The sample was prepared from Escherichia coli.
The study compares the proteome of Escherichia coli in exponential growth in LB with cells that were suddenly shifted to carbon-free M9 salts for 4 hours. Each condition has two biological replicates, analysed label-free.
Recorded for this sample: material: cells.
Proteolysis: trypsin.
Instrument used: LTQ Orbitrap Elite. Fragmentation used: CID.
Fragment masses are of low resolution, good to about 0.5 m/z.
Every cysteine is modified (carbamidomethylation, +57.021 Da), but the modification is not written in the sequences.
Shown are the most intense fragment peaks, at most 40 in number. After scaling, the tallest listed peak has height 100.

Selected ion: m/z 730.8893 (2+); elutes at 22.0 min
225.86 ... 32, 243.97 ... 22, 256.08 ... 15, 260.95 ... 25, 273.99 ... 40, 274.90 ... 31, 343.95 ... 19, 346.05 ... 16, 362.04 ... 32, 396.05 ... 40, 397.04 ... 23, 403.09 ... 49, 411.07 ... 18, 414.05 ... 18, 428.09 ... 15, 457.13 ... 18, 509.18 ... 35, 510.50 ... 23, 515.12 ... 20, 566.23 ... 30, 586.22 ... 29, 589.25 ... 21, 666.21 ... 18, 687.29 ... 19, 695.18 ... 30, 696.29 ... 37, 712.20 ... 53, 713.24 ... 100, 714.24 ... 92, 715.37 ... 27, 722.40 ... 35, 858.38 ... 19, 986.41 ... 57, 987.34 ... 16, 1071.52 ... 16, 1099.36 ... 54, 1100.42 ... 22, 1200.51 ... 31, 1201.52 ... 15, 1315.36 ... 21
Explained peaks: 243.97 = y2-NH3 | 256.08 = b2 | 260.95 = y2 | 346.05 = y6++ | 362.04 = y3 | 457.13 = y4-H2O | 515.12 = b4 | 586.22 = b5 | 696.29 = b6-H2O | 858.38 = b8 | 986.41 = b9 | 987.34 = b9 M+1 | 1099.36 = b10 | 1100.42 = b10 M+1 | 1200.51 = b11 | 1201.52 = b11 M+1
Candidate: RVMQAQGSQLTNK (secure)
Modifications: none
Elemental formula: C59H105N21O20S
Calculated mass: 1459.7565 Da
Error: +5.1 ppm
Cleavages seen: 8 of 12
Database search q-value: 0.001
Neutral mass: 1459.764 Da
Specificity: one end was not made by the enzyme
Stretches of unproven order: R1-V2, M3-Q4, Q6-G7, N12-K13